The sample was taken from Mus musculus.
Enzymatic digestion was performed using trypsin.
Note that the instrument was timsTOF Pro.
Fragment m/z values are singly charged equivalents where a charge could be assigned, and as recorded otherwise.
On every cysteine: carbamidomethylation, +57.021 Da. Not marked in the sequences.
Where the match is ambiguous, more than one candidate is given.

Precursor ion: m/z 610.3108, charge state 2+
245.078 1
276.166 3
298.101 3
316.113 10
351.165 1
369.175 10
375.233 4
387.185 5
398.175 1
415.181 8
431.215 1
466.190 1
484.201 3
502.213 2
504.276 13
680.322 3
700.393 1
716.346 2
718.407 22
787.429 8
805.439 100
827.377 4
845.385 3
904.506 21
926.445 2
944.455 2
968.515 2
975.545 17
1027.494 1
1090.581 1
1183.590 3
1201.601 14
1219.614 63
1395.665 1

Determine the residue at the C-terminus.
It is arginine (R).

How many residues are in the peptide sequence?
10 residues in total.

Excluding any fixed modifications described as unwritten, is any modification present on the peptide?
Yes, as follows: hydroxyisobutyrylation on K6.

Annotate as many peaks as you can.
y2 (276.166), y3 (375.233), y4 (504.276), y5 (718.407), y6 (805.439), y7 (904.506), y8 (975.545), y9 (1090.581), b2 (245.078), b3 (316.113), b4 (415.181), b5 (502.213), b6 (716.346), b7 (845.385), b8 (944.455), y5-H2O (700.393), y6-H2O (787.429), b3-H2O (298.101), b5-H2O (484.201), b7-H2O (827.377), b8-H2O (926.445), b9-H2O (1027.494), a4 (387.185), parent (1219.614), int(SK(hib)E) (431.215)

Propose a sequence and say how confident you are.
- EDAVSK(hib)EVTR | probable

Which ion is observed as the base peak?
Peak m/z 805.439 -> y6: the last 6 residues (SKEVTR), charge 1+.

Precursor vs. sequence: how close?
Calculation gives m/z 610.3119, hence an error of -1.8 ppm.

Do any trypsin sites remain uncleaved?
There are none.